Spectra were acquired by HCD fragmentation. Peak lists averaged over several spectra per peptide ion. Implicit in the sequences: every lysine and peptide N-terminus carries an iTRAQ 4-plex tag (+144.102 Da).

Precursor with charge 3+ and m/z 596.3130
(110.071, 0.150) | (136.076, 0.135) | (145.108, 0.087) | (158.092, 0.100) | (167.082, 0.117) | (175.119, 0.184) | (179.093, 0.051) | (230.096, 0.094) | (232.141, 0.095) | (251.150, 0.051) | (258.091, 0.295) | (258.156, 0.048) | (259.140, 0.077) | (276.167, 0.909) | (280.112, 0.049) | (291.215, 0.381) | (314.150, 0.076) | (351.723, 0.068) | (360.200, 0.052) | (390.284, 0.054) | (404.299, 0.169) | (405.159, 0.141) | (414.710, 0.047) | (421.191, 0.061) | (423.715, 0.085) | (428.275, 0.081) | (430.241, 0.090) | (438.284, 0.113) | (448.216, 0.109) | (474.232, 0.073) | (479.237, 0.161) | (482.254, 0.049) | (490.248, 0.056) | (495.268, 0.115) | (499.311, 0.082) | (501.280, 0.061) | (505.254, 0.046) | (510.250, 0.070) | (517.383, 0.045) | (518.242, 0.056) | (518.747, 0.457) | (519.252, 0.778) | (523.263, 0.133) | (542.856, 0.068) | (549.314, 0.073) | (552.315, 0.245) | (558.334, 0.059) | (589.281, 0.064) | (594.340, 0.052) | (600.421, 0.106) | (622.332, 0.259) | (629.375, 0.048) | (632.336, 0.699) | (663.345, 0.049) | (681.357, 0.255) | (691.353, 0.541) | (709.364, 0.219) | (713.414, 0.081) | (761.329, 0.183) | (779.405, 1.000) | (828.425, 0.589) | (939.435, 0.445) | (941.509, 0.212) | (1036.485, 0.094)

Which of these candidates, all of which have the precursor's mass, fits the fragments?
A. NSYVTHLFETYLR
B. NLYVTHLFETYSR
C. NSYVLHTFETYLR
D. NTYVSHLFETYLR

D, which is NTYVSHLFETYLR. Matched b and y ions stand at 8 for A, 1 for B, 5 for C and 10 for D.

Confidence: 99%
Matched peaks:
immonium H: 110.071
immonium Y: 136.076
intact tag: 145.108
y1-NH3: 158.092
y1: 175.119
b2: 360.200
b6++: 423.715
a3: 495.268
b3-H2O: 505.254
b3: 523.263
y4: 552.315
a4: 594.340
b4: 622.332
y5-H2O: 663.345
y5: 681.357
b5-H2O: 691.353
b5: 709.364
y6: 828.425
y7: 941.509